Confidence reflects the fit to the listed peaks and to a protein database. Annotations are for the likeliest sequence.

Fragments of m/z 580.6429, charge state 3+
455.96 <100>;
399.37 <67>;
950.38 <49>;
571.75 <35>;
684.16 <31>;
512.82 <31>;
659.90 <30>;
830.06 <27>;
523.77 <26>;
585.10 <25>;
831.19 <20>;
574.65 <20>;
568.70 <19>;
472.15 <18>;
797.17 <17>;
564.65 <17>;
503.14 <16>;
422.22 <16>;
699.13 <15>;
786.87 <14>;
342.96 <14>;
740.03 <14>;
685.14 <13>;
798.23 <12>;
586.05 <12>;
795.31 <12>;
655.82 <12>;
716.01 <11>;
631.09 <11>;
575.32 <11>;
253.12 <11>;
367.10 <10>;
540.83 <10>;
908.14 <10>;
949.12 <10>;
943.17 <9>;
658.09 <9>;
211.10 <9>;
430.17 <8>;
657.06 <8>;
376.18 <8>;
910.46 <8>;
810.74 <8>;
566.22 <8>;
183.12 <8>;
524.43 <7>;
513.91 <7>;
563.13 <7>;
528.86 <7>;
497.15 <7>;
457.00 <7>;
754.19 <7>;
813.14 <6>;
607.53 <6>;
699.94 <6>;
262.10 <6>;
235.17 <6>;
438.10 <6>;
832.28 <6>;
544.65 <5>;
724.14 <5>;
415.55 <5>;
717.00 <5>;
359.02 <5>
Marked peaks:
y2: 262.10
b6(2+): 399.37
y6(2+): 415.55
y3: 422.22
b7(2+): 455.96
y7(2+) or a3: 472.15
b8(2+): 512.82
y8(2+): 528.86
p-H2O(3+): 574.65
y4: 585.10
y4+i: 586.05
b10(2+): 659.90
b5: 684.16
b5+i: 685.14
y5-NH3: 699.13
y5-NH3+i: 699.94
y5: 716.01
y5+i: 717.00
b11(2+): 740.03
b6: 797.17
y6-NH3: 813.14
y6: 830.06
b7: 910.46
y7: 943.17
Proposed sequence: (+229.16)-QAAAIILNMYC(+57.02)SR
Confidence in the match: 99%
Precursor mass error: +0.4 ppm
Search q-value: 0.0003
Measured neutral mass: 1738.907 Da
Order not fixed by the main ion series: Q1-I5, S12-R13

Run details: This one is from Mus musculus. The protein sample was treated with trypsin for digestion. Dissociation method: CID. Fragment tolerance: 0.5 m/z.